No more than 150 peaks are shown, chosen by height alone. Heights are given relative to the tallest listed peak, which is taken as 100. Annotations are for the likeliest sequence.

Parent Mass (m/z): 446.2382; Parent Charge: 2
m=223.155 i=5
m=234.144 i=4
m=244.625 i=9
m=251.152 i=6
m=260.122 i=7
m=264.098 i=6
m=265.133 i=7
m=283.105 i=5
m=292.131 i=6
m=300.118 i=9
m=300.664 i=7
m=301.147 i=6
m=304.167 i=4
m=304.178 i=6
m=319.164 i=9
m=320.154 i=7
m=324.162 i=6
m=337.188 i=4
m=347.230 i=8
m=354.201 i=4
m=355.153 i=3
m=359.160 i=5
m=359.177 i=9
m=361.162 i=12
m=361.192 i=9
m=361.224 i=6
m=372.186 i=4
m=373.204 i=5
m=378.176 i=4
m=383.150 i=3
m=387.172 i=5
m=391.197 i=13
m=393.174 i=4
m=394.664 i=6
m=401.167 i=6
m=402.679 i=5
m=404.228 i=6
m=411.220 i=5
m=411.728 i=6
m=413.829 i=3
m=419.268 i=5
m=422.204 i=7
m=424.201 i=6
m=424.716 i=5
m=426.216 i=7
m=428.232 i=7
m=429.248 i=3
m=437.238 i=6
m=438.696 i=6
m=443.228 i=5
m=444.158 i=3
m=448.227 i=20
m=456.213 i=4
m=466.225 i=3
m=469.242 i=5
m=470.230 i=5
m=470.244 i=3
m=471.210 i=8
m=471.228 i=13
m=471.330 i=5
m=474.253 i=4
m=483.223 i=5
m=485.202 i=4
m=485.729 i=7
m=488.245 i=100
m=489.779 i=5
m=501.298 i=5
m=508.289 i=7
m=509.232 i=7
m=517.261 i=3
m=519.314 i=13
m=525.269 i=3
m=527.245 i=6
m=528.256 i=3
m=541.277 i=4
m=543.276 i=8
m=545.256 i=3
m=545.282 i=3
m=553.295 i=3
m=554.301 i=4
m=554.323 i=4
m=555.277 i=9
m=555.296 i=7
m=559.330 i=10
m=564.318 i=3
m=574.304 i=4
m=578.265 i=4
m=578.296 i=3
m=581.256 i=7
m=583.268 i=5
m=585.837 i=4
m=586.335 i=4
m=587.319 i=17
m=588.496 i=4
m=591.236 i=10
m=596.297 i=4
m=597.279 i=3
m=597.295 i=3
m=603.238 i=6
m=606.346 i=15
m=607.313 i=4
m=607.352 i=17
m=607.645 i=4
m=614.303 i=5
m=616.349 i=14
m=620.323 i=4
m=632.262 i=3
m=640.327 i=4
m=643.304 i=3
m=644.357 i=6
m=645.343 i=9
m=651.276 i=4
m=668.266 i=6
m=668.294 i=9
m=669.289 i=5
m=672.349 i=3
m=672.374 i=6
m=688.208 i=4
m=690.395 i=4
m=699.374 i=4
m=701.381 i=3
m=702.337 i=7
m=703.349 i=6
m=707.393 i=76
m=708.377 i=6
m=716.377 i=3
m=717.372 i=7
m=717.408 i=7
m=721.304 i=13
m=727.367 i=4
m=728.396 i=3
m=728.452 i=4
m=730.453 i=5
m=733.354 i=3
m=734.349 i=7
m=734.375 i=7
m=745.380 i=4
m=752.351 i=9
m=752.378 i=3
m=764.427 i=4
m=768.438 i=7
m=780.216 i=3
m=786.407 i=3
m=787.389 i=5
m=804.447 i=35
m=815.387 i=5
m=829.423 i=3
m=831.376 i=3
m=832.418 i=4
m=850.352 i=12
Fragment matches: 234.144 -> y2 +SK | 347.230 -> y3 +L | 519.314 -> y5 +TA | 606.346 -> y6 +S | 707.393 -> y7 +T | 354.201 -> y7++ | 804.447 -> y8 +P | 545.256 -> b6 | 745.380 -> b8 +LS | 501.298 -> y5-H2O | 456.213 -> b5-H2O | 527.245 -> b6-H2O | 640.327 -> b7-H2O | 727.367 -> b8-H2O | 517.261 -> a6 | 437.238 -> prec-H2O++
Candidate: SPTSTALSK (prob. 0.90)
Elemental formula: C37H66N10O15
Monoisotopic mass: 890.4709 Da
Cleavages seen: 7 of 8
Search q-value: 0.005
From protein: Multicopper oxidase, type 3 (Fjoh_3078, A5FFC4)
Precursor neutral mass: 890.462 Da
Order not fixed by the main ion series: T5-A6
Probably mixed in: HIQKEDVPSER/3 at m/z 446.56, with 251.152 -> b2 | 391.197 -> y3 | 488.245 -> y4 | 587.319 -> y5 | 702.337 -> y6

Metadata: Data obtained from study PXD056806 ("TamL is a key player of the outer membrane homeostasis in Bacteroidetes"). The biological material was derived from Flavobacterium johnsoniae. Experimental condition: medium: CYE medium. The digesting enzyme was trypsin. For these measurements the instrument was timsTOF Pro.